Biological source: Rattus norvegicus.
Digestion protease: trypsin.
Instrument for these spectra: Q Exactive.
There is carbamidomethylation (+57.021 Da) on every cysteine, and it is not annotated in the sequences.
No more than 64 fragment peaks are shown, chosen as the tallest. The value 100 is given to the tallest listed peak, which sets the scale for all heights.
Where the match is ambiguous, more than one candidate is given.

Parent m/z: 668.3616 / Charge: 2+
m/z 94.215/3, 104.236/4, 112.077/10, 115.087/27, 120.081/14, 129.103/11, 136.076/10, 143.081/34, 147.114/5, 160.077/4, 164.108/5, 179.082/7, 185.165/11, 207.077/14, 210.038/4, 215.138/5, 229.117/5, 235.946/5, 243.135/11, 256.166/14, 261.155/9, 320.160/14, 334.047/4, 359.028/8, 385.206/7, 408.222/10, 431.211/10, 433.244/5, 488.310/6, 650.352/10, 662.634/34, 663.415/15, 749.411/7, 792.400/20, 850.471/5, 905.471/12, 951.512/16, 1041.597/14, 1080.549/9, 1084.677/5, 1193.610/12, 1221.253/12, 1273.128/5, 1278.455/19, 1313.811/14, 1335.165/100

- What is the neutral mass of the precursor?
  The calculation (m/z − 1.00728) × 2 returns 1334.709 Da.

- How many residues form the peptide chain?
  11 residues long.

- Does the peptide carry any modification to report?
  Yes, the peptide has carbamylation on the N-terminus.

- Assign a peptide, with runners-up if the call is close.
  (+43.01)-VLETTVEIFNK, probability 85%; or anything else, probability 15%

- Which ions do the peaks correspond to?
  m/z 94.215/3 n/a, 104.236/4 n/a, 112.077/10 n/a, 115.087/27 a1, 120.081/14 immonium F, 129.103/11 y1-H2O, 136.076/10 n/a, 143.081/34 b1, 147.114/5 y1, 160.077/4 n/a, 164.108/5 n/a, 179.082/7 n/a, 185.165/11 n/a, 207.077/14 n/a, 210.038/4 n/a, 215.138/5 n/a, 229.117/5 n/a, 235.946/5 n/a, 243.135/11 n/a, 256.166/14 b2, 261.155/9 y2, 320.160/14 n/a, 334.047/4 n/a, 359.028/8 n/a, 385.206/7 b3, 408.222/10 y3, 431.211/10 int(ETTV), 433.244/5 n/a, 488.310/6 n/a, 650.352/10 y5, 662.634/34 n/a, 663.415/15 n/a, 749.411/7 y6, 792.400/20 n/a, 850.471/5 y7, 905.471/12 n/a, 951.512/16 y8, 1041.597/14 n/a, 1080.549/9 y9, 1084.677/5 n/a, 1193.610/12 n/a, 1221.253/12 n/a, 1273.128/5 n/a, 1278.455/19 n/a, 1313.811/14 n/a, 1335.165/100 n/a